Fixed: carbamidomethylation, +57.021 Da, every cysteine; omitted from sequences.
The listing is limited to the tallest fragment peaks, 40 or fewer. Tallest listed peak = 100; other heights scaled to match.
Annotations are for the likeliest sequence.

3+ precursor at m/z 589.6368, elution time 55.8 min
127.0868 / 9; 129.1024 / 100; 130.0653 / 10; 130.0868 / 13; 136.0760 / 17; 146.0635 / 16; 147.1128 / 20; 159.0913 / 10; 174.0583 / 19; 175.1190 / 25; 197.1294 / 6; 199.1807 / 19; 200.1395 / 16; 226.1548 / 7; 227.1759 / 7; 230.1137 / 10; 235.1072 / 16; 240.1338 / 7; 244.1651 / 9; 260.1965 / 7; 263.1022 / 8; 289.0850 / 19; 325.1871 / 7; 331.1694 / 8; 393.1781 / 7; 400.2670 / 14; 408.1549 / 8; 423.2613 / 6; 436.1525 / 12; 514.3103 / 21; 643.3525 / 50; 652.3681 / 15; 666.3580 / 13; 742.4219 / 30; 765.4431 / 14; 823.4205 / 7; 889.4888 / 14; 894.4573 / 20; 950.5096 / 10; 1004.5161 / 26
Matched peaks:
129.10 y1-H2O
147.11 y1
136.08 imm. Y
200.14 b2
652.37 y5
765.44 y6
130.09 y1-NH3
159.09 imm. W
260.20 y2
423.26 y3
Likeliest peptide: AKEEKDWDITQYIK
Chance of being right: 90%
Alternative assignments: none
Modifications: none
Formula: C80H123N19O26
Monoisotopic mass: 1765.8887 Da
Mass error: -0.1 ppm
Intensity explained: 34%
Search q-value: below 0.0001
Protein match: Tropomodulin (DPMN_023044, A0A9D4LKB8)
Order not shown by the fragments: A1-K2, E3-D8, T10-Q11

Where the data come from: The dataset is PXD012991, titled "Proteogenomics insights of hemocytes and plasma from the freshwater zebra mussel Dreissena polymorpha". Species of origin: Dreissena polymorpha. The peptides result from digestion with trypsin. Source instrument: Q Exactive.